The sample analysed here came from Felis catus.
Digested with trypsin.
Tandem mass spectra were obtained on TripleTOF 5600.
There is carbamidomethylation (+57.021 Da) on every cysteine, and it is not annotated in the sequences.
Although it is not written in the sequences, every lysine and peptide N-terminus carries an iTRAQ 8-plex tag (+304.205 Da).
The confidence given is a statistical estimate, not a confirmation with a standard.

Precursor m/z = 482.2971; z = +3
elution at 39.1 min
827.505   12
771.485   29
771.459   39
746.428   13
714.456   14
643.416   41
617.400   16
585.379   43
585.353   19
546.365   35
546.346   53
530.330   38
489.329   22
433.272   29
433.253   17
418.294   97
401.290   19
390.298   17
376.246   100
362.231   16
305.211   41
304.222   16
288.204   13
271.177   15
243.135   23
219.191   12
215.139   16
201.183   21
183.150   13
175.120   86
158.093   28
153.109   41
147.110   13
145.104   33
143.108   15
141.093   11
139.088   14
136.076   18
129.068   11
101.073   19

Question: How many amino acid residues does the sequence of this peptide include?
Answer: The peptide has 10 residues.

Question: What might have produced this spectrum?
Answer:
  IQQGALELLR, probability 99%

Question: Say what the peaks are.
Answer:
158.09 → y1-NH3+
175.12 → y1+
271.18 → y2-NH3+
288.20 → y2+
390.30 → a1+
401.29 → y3+
418.29 → b1+
530.33 → y4+
546.35 → b2+
643.42 → y5+
714.46 → y6+
771.49 → y7+

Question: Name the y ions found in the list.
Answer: y1, y2, y3, y4, y5, y6 and y7.

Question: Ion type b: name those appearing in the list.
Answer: b1 and b2.

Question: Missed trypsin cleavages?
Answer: No site was missed.